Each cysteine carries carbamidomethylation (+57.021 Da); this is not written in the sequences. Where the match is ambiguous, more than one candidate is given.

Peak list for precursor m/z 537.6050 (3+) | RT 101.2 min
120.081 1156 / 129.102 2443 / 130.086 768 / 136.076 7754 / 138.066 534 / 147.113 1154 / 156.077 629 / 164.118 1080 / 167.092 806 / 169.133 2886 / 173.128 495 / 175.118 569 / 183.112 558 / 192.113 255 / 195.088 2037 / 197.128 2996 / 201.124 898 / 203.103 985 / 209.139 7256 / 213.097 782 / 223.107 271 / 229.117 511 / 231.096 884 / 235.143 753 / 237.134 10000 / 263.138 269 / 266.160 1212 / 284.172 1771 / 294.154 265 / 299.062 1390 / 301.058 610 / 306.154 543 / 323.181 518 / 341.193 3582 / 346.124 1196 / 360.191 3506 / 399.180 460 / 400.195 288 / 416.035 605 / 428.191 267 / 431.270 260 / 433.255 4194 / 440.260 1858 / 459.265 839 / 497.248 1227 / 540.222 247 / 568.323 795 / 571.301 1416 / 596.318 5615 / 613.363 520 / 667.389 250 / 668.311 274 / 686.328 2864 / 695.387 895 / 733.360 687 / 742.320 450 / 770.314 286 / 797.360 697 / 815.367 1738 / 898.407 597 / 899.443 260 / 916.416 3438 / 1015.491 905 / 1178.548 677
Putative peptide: HVPVYVTEDMVGHK
ID confidence: 99%
Modifications: none | Error: +0.6 ppm | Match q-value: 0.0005
Peaks accounted for: 129.10 y1-H2O; 130.09 y1-NH3; 136.08 Y immonium; 147.11 y1; 167.09 int GH-CO; 169.13 int VP-CO; 173.13 int VT-CO; 183.11 int VT-H2O; 195.09 int GH; 197.13 int VP; 201.12 int VT; 203.10 int TE-CO; 209.14 a2; 231.10 int TE; 235.14 int VY-CO; 237.13 b2; 263.14 int VY; 266.16 y2-H2O; 284.17 y2; 294.15 int VGH; 323.18 y3-H2O; 341.19 y3; 346.12 int TED; 360.19 int PVY; 399.18 y7-H2O++; 433.26 b4; 440.26 y4; 568.32 a5; 571.30 y5; 596.32 b5; 667.39 a6; 668.31 y6-H2O; 686.33 y6; 695.39 b6; 797.36 y7-H2O; 815.37 y7; 898.41 y8-H2O; 916.42 y8; 1015.49 y9; 1178.55 y10

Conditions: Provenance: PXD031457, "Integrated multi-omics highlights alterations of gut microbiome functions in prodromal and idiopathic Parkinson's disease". Fecal proteins reduced (DTT), alkylated (iodoacetamide), SP3 bead clean-up, trypsin digestion, two peptide elution fractions; nanoLC on Acclaim PepMap C18 coupled via TriVersa NanoMate to Q Exactive HF, full MS 350-1550 m/z at 120,000 resolution, label-free. The sample: organism: human gut metagenome; material: feces; clinical group: idiopathic REM sleep behaviour disorder. Digest: trypsin. MS used: Q Exactive HF.